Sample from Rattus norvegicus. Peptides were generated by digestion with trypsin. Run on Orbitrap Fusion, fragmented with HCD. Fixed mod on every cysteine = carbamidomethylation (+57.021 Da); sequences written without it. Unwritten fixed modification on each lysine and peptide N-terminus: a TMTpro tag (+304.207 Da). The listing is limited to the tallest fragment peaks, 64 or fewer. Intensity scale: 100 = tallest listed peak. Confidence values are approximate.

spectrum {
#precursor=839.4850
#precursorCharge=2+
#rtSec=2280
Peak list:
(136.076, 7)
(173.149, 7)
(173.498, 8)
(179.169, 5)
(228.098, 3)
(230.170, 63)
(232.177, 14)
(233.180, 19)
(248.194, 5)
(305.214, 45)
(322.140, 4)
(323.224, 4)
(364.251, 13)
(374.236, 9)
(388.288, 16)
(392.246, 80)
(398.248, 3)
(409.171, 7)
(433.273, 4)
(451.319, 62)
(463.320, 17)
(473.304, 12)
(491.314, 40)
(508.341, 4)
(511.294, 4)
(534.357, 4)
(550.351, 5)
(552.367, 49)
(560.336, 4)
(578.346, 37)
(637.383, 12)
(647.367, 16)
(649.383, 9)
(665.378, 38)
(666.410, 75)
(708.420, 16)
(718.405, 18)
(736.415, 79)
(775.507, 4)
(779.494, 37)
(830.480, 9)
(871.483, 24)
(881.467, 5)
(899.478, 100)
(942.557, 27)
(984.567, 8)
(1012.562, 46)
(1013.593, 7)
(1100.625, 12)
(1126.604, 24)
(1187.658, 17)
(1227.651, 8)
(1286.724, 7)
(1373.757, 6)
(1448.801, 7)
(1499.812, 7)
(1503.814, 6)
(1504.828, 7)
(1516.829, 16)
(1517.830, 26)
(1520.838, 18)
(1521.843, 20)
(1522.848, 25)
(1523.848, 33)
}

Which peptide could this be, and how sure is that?
SVSSAYINTK
Probability correct: 99%

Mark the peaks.
136.08 [immonium Y] | 305.21 [tag ion] | 322.14 [int SAY] | 364.25 [a1] | 392.25 [b1] | 409.17 [int SSAY] | 451.32 [y1] | 463.32 [a2] | 473.30 [b2-H2O] | 491.31 [b2] | 534.36 [y2-H2O] | 550.35 [a3] | 552.37 [y2] | 560.34 [b3-H2O] | 578.35 [b3] | 637.38 [a4] | 647.37 [b4-H2O] | 649.38 [y3-NH3] | 665.38 [b4] | 666.41 [y3] | 708.42 [a5] | 718.41 [b5-H2O] | 736.42 [b5] | 779.49 [y4] | 830.48 [precursor-H2O++] | 871.48 [a6] | 881.47 [b6-H2O] | 899.48 [b6] | 942.56 [y5] | 984.57 [a7] | 1012.56 [b7] | 1013.59 [y6] | 1100.63 [y7] | 1126.60 [b8] | 1187.66 [y8] | 1227.65 [b9] | 1286.72 [y9]

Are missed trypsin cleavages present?
No missed cleavages.

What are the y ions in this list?
y1, y2, y3, y4, y5, y6, y7, y8 and y9.

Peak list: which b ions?
b1, b2, b3, b4, b5, b6, b7, b8 and b9.